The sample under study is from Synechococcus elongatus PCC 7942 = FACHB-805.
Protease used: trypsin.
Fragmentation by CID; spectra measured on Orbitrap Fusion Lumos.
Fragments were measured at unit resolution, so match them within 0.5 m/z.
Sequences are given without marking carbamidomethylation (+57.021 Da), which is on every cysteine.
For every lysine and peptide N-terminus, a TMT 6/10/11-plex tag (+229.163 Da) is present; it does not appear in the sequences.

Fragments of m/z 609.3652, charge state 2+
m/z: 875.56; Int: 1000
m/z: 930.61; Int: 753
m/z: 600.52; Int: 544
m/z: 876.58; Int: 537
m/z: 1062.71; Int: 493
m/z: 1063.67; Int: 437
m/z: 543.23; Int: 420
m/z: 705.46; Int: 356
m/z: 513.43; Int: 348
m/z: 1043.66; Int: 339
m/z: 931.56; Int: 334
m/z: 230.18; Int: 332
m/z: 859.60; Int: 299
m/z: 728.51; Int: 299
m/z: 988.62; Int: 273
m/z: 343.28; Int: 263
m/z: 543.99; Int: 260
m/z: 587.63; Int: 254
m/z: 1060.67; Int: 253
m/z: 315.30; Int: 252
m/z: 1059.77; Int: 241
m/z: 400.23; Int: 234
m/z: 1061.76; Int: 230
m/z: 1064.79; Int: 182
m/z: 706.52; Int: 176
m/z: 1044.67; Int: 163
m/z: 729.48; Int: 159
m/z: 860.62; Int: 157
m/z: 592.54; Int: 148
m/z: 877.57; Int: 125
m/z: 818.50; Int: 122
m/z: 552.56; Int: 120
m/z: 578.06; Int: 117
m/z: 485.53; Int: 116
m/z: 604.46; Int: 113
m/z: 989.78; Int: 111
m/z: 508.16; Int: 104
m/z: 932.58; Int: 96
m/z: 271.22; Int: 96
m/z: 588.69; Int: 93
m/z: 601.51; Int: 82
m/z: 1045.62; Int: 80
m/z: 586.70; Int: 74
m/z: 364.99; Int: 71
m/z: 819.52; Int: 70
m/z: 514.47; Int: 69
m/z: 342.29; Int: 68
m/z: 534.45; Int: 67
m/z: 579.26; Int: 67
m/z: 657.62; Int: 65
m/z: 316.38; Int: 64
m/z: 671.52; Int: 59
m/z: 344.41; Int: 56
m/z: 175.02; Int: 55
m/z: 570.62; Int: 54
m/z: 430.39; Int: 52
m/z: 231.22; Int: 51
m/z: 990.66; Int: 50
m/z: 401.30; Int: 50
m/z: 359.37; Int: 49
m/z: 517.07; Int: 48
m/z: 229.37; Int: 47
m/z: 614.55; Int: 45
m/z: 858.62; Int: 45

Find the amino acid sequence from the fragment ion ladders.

Given a precursor m/z of 609.3652 and a charge of 2+, the neutral mass equals 1216.716 Da.

Here is the y series, read from the C-terminus and starting from water plus a proton (19.018):
y(n) 359.37: +340.35 = a gap of unknown composition
y(n) 604.46: +245.09 = perhaps M + N (order unknown)
y(n) 705.46: +101.00 = T
y(n) 818.50: +113.04 = L/I
y(n) 875.56: +57.06 = G
MH+ minus the last y ion: 342.16 = L/I with the terminal +229.16

b series, N-terminal residue first, counted from a proton (1.007):
b1 343.28: +342.27 = L/I with the terminal +229.16
b2 400.23: +56.95 = G
b3 513.43: +113.20 = L/I
b4 614.55: +101.12 = T
b5 671.52: +56.97 = G
b6 728.51: +56.99 = G
b7 859.60: +131.09 = M
b8 930.61: +71.01 = A
b9 1043.66: +113.05 = L/I
Step from the final b ion to the whole peptide (MH+ - H2O): 156.05 = R

So the match is IGLTGGMAIR, and its mass works out to 1216.716 Da. These steps cannot tell L from I.

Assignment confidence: 99%
Assignments:
y2-NH3	271.22
a1	315.30
y3-NH3	342.29
b1	343.28
y3	359.37
b2	400.23
b2 13C	401.30
a3	485.53
b3	513.43
b3 13C	514.47
p-H2O++	600.52
y6	604.46
b4	614.55
b5	671.52
y7	705.46
y7 13C	706.52
b6	728.51
b6 13C	729.48
y8	818.50
y8 13C	819.52
y9-NH3	858.62
b7	859.60
b7 13C	860.62
y9	875.56
y9 13C	876.58
b8	930.61
b8 13C	931.56
b9	1043.66
b9 13C	1044.67